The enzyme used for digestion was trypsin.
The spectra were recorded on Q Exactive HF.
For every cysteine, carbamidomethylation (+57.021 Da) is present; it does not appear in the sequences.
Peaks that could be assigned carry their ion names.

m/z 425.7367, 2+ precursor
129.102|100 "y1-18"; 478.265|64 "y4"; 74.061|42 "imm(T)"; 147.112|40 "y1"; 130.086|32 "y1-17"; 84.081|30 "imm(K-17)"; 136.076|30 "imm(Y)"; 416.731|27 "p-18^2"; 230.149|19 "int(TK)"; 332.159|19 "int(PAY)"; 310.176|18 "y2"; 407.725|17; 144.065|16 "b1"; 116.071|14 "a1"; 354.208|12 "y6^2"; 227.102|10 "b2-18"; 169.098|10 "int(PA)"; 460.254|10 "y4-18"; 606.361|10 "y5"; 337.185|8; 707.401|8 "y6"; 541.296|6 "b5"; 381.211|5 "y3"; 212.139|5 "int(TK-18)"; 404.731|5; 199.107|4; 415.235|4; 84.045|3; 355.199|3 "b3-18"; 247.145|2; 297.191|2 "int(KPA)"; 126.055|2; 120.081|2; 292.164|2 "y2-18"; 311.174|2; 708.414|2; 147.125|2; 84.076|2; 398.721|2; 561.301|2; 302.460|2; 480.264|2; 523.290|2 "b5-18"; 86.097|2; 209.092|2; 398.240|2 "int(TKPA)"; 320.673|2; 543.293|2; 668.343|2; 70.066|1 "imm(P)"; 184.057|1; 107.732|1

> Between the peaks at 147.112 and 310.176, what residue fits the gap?
The gap is 163.064, which matches tyrosine (Y), residue mass 163.063.

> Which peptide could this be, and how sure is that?
[Acetyl]-TTKPAYK 0.99

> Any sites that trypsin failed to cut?
No, none.